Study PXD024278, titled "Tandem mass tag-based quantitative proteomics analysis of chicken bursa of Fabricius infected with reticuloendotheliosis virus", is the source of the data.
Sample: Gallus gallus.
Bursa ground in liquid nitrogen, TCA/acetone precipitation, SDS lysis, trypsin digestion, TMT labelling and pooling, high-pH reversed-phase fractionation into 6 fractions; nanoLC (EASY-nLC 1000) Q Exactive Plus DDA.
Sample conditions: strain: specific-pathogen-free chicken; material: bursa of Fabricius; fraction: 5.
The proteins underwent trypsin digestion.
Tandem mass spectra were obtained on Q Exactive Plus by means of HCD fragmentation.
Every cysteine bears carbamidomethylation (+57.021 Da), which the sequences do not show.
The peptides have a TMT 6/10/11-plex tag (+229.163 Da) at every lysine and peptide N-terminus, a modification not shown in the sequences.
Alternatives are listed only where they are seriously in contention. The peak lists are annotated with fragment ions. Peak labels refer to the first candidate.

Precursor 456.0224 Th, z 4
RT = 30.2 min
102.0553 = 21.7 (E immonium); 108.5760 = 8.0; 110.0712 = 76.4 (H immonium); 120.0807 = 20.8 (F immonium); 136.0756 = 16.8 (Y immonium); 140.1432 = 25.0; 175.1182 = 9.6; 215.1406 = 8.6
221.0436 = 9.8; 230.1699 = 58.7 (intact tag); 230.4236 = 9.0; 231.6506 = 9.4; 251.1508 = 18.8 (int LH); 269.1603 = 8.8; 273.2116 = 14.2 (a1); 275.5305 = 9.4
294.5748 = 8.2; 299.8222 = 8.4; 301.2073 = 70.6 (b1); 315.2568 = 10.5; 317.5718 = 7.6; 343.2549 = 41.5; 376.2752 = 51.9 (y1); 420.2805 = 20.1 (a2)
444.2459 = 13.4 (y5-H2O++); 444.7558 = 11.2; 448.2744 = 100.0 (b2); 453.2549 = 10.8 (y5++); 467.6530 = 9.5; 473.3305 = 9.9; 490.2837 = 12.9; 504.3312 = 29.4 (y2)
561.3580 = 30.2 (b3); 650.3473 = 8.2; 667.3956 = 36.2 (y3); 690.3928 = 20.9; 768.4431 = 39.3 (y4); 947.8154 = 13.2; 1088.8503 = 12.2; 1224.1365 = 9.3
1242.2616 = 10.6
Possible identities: {"AFLEILHTYQK": "secure, 99%"}
Chemical formula: C81[13C]8H139N17[15N]2O21 | Mass error: +0.2 ppm | Intensity explained: 68% | From protein: Paired amphipathic helix protein Sin3a (SIN3A, E1BX21) | Position in protein: 327-337 | Species: Gallus gallus | Order not shown by the fragments: E4-L6